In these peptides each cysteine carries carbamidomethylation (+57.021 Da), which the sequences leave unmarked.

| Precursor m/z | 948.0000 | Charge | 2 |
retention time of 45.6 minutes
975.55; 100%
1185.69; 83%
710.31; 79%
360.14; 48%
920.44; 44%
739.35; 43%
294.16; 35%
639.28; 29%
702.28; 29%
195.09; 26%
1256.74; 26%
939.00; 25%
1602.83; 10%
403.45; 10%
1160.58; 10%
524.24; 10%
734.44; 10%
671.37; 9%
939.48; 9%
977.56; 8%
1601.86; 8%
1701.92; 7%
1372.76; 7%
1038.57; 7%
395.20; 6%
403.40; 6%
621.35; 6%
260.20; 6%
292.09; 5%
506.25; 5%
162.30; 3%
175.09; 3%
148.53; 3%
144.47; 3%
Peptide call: GHVTQ[Deamidated]DAPIPGSPLYTIK
Confidence: almost certain
Molecular formula: C86H135N21O27 | Calculated monoisotopic mass: 1893.9836 Da | Error: +1.0 ppm | Source protein: 116 kDa U5 small nuclear ribonucleoprotein component (EFTUD2, Q15029) | Residues: 855-872 | Taxon: Homo sapiens | Precursor neutral mass: 1893.985 Da | Residues the ladder does not order: G1-H2, P8-I9, P10-S12, P13-T16, I17-K18
What each peak is: 975.55 is y9; 1185.69 is y11; 710.31 is b7; 920.44 is b9; 294.16 is b3; 639.28 is b6; 195.09 is b2; 1256.74 is y12; 939.00 is prec-H2O 2+; 524.24 is b5; 734.44 is y6; 939.48 is prec-NH3 2+; 1601.86 is y15; 395.20 is b4; 260.20 is y2

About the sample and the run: Sample: Homo sapiens. For digestion, trypsin was used. Fragmentation was done with HCD.